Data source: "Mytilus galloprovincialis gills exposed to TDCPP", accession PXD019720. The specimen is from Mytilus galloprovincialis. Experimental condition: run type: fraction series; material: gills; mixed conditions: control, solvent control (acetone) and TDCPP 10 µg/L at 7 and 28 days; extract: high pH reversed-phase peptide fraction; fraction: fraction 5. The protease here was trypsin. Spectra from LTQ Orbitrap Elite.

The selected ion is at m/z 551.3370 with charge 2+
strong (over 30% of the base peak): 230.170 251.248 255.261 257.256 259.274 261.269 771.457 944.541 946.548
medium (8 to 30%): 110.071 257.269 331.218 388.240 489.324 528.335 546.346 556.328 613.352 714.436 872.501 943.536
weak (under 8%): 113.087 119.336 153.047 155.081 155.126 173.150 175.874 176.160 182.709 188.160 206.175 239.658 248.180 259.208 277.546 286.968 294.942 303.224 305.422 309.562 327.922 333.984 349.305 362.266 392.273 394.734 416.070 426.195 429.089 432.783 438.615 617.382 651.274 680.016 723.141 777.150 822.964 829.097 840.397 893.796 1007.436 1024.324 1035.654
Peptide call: (tmt)-TGPAGP(ox)K(tmt) 40%
Explained peaks: y2 (489.324); y3 (546.346); y4 (617.382); y5 (714.436); y6 (771.457); b1 (331.218); b2 (388.240); b4 (556.328); b5 (613.352); y3-H2O (528.335); a1 (303.224); tag ion (230.170)